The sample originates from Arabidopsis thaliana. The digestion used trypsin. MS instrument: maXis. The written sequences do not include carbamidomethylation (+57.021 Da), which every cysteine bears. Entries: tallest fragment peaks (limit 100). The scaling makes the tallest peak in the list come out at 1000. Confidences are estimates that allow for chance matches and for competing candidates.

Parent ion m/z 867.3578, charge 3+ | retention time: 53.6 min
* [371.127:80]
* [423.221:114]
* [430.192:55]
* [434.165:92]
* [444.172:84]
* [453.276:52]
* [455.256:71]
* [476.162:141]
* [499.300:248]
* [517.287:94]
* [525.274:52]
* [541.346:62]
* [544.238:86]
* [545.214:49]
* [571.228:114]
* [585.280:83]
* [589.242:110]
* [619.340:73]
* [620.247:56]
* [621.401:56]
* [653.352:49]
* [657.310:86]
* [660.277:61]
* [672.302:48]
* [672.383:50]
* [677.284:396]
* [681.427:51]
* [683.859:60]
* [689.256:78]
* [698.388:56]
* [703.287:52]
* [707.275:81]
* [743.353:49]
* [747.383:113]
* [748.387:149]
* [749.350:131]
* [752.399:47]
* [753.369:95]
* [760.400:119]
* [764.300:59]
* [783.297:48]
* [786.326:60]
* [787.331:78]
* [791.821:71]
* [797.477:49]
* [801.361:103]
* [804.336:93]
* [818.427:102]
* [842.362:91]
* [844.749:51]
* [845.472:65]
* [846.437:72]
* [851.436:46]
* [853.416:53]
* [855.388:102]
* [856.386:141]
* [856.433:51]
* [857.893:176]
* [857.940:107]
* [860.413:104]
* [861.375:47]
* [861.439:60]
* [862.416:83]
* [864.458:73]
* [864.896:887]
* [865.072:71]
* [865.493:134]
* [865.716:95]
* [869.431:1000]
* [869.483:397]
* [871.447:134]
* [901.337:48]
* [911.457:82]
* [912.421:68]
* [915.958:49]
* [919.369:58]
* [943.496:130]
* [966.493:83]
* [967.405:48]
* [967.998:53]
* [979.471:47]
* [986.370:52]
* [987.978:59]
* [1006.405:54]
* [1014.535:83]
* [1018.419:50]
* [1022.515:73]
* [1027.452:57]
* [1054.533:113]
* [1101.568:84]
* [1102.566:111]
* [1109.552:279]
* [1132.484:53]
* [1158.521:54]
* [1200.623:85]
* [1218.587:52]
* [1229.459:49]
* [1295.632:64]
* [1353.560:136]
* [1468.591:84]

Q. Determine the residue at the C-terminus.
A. K, that is, lysine.

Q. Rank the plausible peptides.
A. SDADSINTDVNDPNDDYYYFEK
Probability correct: 99%
Runners-up: none found

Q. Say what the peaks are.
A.
b4-H2O 371.127
y3 423.221
b5 476.162
b6-H2O 571.228
b6 589.242
y9-NH3^2+ 620.247
y10^2+ 677.284
b7 703.287
y5 749.350
y12-NH3^2+ 783.297
b8-H2O 786.326
y12^2+ 791.821
b8 804.336
b9-H2O 901.337
y6 912.421
b9 919.369
y16^2+ 1006.405
b10 1018.419
y7 1027.452
b11 1132.484
y10 1353.560
y11 1468.591

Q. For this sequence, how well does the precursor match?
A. The calculated m/z equals 867.3576; accordingly, the error equals +0.2 ppm.

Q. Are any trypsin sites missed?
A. Zero missed sites.